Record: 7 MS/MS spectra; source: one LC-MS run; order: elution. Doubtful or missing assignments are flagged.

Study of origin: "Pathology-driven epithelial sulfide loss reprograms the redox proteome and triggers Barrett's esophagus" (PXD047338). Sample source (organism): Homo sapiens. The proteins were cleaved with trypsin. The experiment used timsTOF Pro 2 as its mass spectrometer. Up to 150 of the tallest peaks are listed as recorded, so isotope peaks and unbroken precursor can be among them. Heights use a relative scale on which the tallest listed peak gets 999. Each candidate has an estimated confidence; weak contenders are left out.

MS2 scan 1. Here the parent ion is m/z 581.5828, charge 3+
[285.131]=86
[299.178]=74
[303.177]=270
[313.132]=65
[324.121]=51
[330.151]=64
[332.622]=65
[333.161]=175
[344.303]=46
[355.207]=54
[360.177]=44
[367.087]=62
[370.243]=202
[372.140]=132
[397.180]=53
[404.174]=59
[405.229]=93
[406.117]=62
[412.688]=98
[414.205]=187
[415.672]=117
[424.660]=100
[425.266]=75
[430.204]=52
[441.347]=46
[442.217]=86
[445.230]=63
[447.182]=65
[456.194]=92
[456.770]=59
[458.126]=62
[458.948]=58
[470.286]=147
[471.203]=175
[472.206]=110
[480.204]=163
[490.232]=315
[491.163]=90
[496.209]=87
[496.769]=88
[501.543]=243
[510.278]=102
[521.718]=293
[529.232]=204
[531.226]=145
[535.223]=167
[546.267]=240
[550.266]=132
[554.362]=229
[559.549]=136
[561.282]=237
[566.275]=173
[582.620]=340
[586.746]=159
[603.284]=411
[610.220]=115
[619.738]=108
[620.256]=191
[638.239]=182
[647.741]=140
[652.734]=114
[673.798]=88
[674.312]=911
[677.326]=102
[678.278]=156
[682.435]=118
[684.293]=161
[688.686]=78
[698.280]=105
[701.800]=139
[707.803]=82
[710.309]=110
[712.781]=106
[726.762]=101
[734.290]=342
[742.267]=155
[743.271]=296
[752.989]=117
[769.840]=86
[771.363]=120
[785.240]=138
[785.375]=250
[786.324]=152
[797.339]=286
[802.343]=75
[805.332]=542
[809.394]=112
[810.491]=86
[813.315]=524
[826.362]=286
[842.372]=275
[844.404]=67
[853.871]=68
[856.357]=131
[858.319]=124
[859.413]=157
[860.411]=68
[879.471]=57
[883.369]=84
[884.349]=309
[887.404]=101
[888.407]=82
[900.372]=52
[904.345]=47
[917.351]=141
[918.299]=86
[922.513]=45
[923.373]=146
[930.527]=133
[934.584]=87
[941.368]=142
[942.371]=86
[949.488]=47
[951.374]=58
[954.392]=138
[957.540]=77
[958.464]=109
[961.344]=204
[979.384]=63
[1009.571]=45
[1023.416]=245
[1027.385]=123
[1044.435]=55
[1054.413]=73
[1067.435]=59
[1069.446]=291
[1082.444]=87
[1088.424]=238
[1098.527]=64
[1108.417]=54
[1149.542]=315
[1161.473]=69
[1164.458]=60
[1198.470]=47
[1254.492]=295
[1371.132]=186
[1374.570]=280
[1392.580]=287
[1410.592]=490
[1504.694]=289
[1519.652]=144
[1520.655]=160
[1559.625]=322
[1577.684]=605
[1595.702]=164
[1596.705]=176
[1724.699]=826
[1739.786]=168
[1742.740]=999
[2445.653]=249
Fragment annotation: 303.177 y3 +AGR, 546.267 y5 +NE, 603.284 y6 +G, 674.312 y7 +A, 859.413 y9 +GQ, 430.204 y9++, 1254.492 y13, 1410.592 y15 +GV, 769.840 y16++ +Q, 1595.702 y17 +G, 333.161 b3 +FGQ, 742.267 b7, 813.315 b8 +A, 884.349 b9 +A, 941.368 b10 +G, 1069.446 b11 +Q, 414.205 y4-H2O, 529.232 y5-NH3, 842.372 y9-NH3, 1392.580 y15-H2O, 1520.655 y16-H2O, 1577.684 y17-H2O, 610.220 b6-H2O, 923.373 b10-H2O, 856.357 a9, 1742.740 p, 860.411 y9 isotope, 942.371 b10 isotope, 1596.705 y17 isotope
Suggested sequence: FGQGVDNAAGQAGNEAGR + an aluminium ion in place of three protons (+23.958 Da) (site open) (90%)

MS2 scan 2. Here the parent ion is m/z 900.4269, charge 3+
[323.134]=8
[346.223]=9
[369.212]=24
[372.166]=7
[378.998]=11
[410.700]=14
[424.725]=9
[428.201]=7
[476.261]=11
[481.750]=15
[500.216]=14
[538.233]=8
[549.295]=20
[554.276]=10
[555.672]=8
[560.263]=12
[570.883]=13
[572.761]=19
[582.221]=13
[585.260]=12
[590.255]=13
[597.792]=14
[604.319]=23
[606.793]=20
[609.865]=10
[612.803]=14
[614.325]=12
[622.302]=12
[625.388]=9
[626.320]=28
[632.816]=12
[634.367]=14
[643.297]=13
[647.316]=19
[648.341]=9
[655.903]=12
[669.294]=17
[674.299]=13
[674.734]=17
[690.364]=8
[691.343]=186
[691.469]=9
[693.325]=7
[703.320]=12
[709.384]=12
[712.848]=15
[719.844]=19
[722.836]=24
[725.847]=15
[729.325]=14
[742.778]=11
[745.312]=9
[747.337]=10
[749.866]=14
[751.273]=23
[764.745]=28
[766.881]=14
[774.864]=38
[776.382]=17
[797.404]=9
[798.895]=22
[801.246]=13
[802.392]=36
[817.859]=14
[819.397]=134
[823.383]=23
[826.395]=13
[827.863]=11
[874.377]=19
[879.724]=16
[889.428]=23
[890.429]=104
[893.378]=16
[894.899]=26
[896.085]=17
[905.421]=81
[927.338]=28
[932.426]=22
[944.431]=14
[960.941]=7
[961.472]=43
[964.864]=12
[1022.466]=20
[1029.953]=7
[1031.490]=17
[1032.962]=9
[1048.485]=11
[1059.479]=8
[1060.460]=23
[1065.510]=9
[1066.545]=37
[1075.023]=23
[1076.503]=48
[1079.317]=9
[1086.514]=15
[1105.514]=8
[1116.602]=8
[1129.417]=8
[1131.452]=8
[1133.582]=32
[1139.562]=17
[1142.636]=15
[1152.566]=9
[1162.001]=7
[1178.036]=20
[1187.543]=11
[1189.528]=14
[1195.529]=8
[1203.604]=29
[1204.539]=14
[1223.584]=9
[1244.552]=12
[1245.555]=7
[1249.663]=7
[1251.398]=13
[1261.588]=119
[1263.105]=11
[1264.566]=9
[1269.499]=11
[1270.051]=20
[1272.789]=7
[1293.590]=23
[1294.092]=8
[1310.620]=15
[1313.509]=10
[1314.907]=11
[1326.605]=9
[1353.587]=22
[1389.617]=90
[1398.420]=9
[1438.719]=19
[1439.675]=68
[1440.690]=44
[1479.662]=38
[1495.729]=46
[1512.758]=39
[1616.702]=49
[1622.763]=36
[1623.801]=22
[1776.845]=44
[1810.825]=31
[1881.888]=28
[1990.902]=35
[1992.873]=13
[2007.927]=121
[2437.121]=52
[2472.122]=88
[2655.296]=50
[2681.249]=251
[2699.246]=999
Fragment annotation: 346.223 y2 +K[+43.0058]R, 691.343 y5 +SEE, 819.397 y6 +Q, 890.429 y7 +A, 961.472 y8 +A, 1076.503 y9 +D, 1204.539 y10 +Q, 1261.588 y11 +G, 1389.617 y12 +Q, 817.859 y15++ +SSA, 1086.514 y20++, 1293.590 y24++, 1152.566 b11, 1310.620 b13 +SA, 1438.719 b14 +Q, 719.844 b14++, 1495.729 b15 +G, 1623.801 b16 +Q, 905.421 b18++ +DA, 1048.485 b21++ +AQS, 674.299 y5-NH3, 944.431 y8-NH3, 1059.479 y9-NH3, 1187.543 y10-NH3, 1244.552 y11-NH3, 1616.702 y15-H2O, 647.316 b13-NH3++, 932.426 b19-NH3++, 1990.902 b20-H2O, 2699.246 p, 1245.555 y11-NH3 isotope, 1294.092 y24++ isotope
Suggested sequence: LDQGNLHTSVSSAQGQDAAQSEEK[+43.0058]R (40%); other (60%)

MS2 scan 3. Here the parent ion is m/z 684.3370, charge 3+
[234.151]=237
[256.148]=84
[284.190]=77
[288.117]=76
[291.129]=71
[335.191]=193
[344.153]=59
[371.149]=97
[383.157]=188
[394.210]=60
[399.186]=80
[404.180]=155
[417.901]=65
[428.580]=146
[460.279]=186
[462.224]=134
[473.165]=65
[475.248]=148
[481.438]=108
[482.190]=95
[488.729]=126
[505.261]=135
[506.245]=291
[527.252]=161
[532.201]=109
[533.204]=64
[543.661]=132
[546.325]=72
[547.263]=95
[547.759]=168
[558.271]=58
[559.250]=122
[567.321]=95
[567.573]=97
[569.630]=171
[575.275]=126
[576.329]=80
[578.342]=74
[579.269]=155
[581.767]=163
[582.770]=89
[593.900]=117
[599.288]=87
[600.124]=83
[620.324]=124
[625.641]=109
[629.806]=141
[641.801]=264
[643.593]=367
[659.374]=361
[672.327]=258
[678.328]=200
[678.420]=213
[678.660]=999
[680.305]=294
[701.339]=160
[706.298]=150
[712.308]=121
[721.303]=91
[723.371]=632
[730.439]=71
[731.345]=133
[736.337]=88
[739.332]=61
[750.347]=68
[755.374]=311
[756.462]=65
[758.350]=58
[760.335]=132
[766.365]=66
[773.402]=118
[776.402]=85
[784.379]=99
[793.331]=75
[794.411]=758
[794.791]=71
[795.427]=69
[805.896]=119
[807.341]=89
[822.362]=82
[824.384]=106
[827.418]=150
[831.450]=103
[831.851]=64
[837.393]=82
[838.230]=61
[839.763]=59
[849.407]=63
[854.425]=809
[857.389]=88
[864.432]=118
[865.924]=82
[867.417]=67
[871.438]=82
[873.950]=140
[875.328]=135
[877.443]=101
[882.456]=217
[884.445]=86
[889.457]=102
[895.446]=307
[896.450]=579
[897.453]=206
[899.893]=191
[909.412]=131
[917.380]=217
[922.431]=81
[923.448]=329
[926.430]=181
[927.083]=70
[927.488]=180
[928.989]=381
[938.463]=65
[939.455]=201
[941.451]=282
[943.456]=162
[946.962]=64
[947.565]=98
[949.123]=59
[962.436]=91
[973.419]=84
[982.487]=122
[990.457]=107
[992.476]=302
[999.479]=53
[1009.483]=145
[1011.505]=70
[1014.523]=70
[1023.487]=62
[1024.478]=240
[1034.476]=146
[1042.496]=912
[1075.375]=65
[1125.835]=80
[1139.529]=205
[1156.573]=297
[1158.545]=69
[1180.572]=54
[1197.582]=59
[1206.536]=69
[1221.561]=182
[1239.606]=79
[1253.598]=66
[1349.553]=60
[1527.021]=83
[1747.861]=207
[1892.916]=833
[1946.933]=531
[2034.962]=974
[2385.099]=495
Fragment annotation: 335.191 y3 +TSK, 576.329 y5 +IQ, 723.371 y6 +M[+15.9949], 794.411 y7 +A, 895.446 y8 +T, 1009.483 y9 +N, 505.261 y9++, 1197.582 y11 +ST, 599.288 y11++, 882.456 y16++, 1892.916 y17 +E, 946.962 y17++, 982.487 y18++ +A, 288.117 b3 +SAE, 854.425 b8, 941.451 b9 +S, 1042.496 b10 +T, 909.412 b17++, 659.374 y6-CH4SO, 776.402 y7-H2O, 831.450 y8-CH4SO, 877.443 y8-H2O, 992.476 y9-NH3, 547.263 y10-NH3++, 873.950 y16-NH3++, 938.463 y17-NH3++, 1946.933 y18-NH3, 837.393 b8-NH3, 923.448 b9-H2O, 462.224 b9-H2O++, 1024.478 b10-H2O, 1139.529 b11-NH3, 678.328 p-H2O+++, 678.660 p-NH3+++
Suggested sequence: SAELN[-17.0265]KEVSTNTAM[+15.9949]IQTSK (70%); other (30%)

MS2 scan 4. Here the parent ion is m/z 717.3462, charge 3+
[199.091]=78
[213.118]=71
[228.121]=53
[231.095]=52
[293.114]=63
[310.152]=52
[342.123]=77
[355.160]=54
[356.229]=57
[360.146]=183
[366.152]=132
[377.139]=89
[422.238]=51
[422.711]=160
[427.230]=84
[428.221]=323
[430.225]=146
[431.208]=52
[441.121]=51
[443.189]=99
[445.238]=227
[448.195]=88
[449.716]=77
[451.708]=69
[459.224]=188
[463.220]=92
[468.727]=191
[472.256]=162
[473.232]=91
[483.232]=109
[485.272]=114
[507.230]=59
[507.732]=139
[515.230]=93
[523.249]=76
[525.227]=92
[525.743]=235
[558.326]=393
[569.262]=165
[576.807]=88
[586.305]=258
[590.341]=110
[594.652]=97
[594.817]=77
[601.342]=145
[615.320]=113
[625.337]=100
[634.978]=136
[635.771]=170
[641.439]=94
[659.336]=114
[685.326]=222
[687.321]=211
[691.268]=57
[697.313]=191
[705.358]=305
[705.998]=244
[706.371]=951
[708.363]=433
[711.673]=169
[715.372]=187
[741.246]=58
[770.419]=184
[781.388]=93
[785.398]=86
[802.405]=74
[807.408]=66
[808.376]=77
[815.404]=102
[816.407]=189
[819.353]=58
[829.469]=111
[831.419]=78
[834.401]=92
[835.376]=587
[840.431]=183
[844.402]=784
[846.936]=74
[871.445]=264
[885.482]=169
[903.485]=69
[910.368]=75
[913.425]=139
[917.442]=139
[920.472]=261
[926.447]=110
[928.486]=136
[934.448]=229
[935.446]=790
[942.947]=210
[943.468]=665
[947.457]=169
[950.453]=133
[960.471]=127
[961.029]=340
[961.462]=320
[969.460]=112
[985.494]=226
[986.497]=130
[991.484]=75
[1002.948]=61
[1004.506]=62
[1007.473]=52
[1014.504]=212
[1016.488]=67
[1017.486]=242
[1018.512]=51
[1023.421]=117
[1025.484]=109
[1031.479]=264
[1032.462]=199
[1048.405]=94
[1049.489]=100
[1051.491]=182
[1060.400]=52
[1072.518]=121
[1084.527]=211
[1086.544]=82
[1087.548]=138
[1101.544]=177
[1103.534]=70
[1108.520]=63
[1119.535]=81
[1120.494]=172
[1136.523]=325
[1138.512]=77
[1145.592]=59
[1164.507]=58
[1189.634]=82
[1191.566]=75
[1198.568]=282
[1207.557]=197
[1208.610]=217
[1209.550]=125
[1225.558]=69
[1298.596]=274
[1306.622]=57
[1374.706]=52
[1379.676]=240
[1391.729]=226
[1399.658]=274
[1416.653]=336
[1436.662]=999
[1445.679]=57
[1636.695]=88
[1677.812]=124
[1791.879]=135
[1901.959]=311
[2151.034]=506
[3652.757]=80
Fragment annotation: 445.238 y4, 558.326 y5 +I, 705.358 y6 +M[+15.9949], 834.401 y7 +E, 935.446 y8 +T, 1049.489 y9 +N, 1136.523 y10 +S, 1207.557 y11 +A, 1306.622 y12 +V, 1677.812 y15 +NKE, 960.471 y17++ +EL, 231.095 b2 +TE, 360.146 b3 +E, 473.232 b4 +L, 715.372 b6 +NK, 844.402 b7 +E, 422.711 b7++, 943.468 b8 +V, 1014.504 b9 +A, 1101.544 b10 +S, 1445.679 b13 +NTE, 917.442 b16++ +M[+15.9949]IQ, 427.230 y4-H2O, 428.221 y4-NH3, 816.407 y7-H2O, 871.445 y8-CH4SO, 459.224 y8-H2O++, 985.494 y9-CH4SO, 1031.479 y9-H2O, 1032.462 y9-NH3, 1072.518 y10-CH4SO, 1901.959 y17-H2O, 1016.488 y18-NH3++, 342.123 b3-H2O, 569.262 b5-H2O, 926.447 b8-NH3, 1084.527 b10-NH3, 1198.568 b11-NH3, 1298.596 b12-H2O, 950.453 b17-NH3++, 711.673 p-NH3+++, 356.229 internal-LNK, 485.272 internal-ELNK, 986.497 y9-CH4SO isotope
Suggested sequence: TEELNKEVASNTEM[+15.9949]IQT[-18.0106]SK (50%); TEELNKEVASNTEM[+15.9949]IQTS[-18.0106]K (35%); other (15%)
Localization is not certain.

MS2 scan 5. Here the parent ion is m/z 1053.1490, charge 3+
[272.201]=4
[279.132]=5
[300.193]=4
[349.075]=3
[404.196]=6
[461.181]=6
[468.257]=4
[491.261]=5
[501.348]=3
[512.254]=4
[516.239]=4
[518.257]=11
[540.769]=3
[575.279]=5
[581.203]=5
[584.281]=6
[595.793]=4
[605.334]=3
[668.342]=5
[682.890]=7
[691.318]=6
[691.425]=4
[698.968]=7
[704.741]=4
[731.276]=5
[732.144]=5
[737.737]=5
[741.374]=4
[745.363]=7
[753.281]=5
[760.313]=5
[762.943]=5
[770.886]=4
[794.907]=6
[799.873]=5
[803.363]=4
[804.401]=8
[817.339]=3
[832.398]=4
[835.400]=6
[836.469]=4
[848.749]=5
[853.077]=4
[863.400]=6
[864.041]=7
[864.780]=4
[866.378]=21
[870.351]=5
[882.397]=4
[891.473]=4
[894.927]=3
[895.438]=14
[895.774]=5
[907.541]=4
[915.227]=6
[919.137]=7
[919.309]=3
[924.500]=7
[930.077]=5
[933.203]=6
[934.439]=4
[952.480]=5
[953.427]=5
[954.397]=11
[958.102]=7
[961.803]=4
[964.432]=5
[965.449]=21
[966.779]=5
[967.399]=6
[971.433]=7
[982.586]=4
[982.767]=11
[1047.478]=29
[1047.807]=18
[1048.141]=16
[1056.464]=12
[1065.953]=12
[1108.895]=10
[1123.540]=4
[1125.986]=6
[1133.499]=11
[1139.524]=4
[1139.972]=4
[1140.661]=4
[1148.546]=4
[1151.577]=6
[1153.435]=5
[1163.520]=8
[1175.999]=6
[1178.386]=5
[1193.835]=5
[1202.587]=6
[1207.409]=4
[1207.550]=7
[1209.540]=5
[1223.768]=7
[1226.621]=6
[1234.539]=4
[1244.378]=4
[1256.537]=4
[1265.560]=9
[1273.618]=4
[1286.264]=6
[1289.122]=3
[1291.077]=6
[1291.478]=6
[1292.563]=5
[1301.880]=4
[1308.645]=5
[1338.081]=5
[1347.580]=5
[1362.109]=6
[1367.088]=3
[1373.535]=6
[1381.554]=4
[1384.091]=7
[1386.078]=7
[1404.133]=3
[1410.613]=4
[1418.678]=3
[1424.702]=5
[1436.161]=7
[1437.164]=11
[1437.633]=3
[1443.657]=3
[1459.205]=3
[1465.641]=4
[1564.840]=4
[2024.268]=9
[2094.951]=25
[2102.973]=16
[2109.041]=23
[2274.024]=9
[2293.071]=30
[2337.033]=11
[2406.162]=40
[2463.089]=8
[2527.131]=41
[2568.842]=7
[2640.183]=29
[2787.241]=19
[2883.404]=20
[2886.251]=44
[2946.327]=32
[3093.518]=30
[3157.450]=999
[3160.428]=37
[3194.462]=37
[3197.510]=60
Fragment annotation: 799.873 y15++, 934.439 y18++ +GVL, 1163.520 y22++, 2527.131 y24 +NS, 2640.183 y25 +I, 2787.241 y26 +M[+15.9949], 953.427 y27+++ +A, 300.193 b3 +VLS, 518.257 b5 +AM[+15.9949], 1347.580 b13, 2886.251 b28, 1443.657 b28++, 1148.546 y11-H2O, 1047.478 p-NH3+++, 3157.450 p, 1047.807 p-NH3+++ isotope, 1048.141 p-NH3+++ 2nd isotope
Suggested sequence: VLSAM[+15.9949]INSNDDNGVLAGNW[+3.9949]SGTYTGGRDPR (25%); other (75%)

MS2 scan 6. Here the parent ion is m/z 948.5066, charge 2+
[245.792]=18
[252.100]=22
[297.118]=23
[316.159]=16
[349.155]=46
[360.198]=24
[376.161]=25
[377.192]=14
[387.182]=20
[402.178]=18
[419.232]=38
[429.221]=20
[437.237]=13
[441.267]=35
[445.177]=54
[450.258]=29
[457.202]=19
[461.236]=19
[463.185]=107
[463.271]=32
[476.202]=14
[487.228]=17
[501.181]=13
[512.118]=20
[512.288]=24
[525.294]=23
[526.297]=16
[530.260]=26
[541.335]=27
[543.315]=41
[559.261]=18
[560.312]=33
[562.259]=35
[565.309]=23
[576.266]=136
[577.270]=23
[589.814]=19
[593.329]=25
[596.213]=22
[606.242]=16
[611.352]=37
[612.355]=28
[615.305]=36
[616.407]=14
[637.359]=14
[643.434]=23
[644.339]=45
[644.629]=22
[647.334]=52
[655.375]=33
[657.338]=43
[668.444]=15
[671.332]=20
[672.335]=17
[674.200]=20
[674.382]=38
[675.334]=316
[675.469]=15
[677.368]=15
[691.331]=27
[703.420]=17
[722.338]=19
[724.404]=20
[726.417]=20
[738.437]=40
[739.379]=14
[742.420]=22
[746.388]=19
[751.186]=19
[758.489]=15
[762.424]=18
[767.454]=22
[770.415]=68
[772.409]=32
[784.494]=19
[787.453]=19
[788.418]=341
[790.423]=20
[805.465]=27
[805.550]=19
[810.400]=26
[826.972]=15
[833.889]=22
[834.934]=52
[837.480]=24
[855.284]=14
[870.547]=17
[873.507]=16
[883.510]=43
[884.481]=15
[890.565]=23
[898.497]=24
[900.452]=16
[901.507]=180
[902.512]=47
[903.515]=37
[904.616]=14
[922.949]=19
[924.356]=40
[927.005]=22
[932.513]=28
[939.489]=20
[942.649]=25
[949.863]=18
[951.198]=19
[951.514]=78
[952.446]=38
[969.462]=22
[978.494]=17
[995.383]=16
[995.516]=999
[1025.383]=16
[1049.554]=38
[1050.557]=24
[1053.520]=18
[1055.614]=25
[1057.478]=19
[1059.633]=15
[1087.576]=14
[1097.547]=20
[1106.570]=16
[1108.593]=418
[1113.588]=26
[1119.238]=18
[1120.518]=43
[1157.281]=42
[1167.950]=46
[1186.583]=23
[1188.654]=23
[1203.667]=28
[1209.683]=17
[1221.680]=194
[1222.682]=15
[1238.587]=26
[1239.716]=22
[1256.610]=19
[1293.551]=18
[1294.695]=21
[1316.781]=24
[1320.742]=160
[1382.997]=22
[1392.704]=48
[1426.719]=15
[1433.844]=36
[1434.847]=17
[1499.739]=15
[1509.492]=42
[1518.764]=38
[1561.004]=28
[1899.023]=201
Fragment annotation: 655.375 y6, 995.516 y9 +PNE, 1108.593 y10 +L, 1221.680 y11 +L, 611.352 y11++, 1320.742 y12 +V, 1433.844 y13 +I, 463.185 b4, 576.266 b5 +I, 675.334 b6 +V, 788.418 b7 +L, 901.507 b8 +L, 637.359 y6-H2O, 978.494 y9-NH3, 1203.667 y11-H2O, 445.177 b4-H2O, 657.338 b6-H2O, 770.415 b7-H2O, 883.510 b8-H2O, 873.507 a8, 939.489 p-H2O++, 577.270 b5 isotope, 902.512 b8 isotope, 903.515 b8 2nd isotope, 1222.682 y11 isotope, 1434.847 y13 isotope
Suggested sequence: DLSM[+15.9949]IVLLPNEID[-18.0106]GLQK (20%); DLSM[+15.9949]IVLLPNE[-18.0106]IDGLQK (10%); other (70%)
Localization is not certain.

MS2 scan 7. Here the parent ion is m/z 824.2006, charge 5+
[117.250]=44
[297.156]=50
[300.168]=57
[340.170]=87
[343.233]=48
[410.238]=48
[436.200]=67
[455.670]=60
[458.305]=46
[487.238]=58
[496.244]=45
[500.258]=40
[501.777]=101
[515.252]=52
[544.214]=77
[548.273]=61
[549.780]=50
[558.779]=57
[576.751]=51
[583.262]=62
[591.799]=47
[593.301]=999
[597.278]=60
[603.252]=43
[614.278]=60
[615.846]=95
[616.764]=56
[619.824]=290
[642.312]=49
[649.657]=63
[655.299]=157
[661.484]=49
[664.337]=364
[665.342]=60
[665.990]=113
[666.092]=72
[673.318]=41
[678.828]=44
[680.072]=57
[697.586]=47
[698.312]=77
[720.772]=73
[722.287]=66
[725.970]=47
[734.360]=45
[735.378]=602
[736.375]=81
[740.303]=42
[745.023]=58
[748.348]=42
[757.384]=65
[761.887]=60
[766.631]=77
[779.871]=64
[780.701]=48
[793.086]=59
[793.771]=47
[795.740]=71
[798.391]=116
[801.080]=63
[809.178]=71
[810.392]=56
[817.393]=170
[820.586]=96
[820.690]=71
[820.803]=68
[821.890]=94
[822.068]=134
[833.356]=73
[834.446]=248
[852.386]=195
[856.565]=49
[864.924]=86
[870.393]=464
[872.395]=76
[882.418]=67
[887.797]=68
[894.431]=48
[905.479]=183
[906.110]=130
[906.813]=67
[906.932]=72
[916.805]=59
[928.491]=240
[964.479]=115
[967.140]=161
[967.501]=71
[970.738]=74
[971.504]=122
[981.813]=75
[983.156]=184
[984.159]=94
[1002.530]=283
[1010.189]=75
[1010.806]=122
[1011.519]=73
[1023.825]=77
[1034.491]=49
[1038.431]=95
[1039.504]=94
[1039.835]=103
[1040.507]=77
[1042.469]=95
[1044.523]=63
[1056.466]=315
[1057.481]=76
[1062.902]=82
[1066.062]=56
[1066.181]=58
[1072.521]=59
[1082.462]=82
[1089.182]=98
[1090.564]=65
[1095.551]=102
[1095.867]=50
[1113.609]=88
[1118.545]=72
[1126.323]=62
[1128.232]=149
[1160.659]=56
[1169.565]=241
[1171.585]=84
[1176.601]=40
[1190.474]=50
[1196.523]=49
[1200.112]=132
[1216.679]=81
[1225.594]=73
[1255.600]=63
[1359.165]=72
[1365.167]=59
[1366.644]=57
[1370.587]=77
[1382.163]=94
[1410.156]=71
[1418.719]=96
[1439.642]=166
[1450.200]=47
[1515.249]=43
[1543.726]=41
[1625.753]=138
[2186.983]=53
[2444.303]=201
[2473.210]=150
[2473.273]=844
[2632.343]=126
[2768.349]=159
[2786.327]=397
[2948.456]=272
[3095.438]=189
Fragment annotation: no assignments
Suggested sequence: none found